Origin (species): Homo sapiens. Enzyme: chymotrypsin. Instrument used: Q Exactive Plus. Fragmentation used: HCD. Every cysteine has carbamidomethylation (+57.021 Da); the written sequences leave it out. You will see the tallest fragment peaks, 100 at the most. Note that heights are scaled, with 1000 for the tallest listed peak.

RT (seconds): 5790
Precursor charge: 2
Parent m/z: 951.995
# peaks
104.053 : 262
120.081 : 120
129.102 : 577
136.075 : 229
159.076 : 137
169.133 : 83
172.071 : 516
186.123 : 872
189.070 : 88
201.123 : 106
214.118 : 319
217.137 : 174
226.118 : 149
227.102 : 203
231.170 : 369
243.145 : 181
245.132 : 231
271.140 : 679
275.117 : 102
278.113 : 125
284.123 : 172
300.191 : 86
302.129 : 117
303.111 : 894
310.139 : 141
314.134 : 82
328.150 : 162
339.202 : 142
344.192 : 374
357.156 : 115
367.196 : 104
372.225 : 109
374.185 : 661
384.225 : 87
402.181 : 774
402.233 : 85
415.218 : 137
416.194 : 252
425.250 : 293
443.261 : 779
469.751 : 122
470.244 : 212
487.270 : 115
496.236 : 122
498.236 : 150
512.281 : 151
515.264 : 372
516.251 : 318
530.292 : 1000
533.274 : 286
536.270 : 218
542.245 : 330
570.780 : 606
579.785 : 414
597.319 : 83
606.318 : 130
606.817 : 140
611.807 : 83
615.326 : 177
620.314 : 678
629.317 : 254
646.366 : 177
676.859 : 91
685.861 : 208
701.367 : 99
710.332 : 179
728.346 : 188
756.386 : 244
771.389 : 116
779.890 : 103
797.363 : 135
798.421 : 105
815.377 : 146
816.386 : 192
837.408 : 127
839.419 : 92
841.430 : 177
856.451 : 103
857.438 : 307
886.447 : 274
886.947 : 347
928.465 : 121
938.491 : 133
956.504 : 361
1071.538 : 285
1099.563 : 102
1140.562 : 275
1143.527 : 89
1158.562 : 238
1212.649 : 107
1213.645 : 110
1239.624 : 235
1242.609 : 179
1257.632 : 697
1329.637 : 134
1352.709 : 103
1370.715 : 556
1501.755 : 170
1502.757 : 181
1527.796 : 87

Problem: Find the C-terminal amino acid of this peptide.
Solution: The residue is leucine or isoleucine (L/I).

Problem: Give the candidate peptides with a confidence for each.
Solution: SAGKVSPETVDSVIMGNVL, probability 99%

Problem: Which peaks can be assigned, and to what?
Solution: 104.053 [immonium M] | 159.076 [b2] | 172.071 [internal GN] | 186.123 [internal GK] | 189.070 [internal MG] | 201.123 [internal TV] | 214.118 [internal NV] | 217.137 [internal IM-CO] | 227.102 [internal PE] | 231.170 [y2] | 245.132 [internal IM] | 271.140 [internal GNV] | 300.191 [internal SVI] | 303.111 [internal MGN] | 310.139 [internal PET-H2O] | 314.134 [internal SPE] | 328.150 [internal PET] | 344.192 [b4] | 372.225 [internal GKVS] | 384.225 [y4-H2O] | 402.181 [internal MGNV] | 402.233 [y4] | 415.218 [internal DSVI] | 416.194 [internal IMGN] | 425.250 [b5-H2O] | 443.261 [b5] | 469.751 [b10-H2O++] | 470.244 [b10-NH3++] | 512.281 [b6-H2O] | 516.251 [y5-NH3] | 530.292 [b6] | 533.274 [y5] | 536.270 [b11++] | 542.245 [internal PETVD] | 570.780 [b12-H2O++] | 579.785 [b12++] | 620.314 [b13-H2O++] | 629.317 [b13++] | 676.859 [b14-H2O++] | 685.861 [b14++] | 756.386 [b8] | 779.890 [b16++] | 839.419 [b9-H2O] | 857.438 [b9] | 886.447 [b18++] | 886.947 [b18++ M+1] | 938.491 [b10-H2O] | 956.504 [b10] | 1071.538 [b11] | 1158.562 [b12] | 1239.624 [b13-H2O] | 1257.632 [b13] | 1352.709 [b14-H2O] | 1370.715 [b14] | 1501.755 [b15] | 1502.757 [b15 M+1]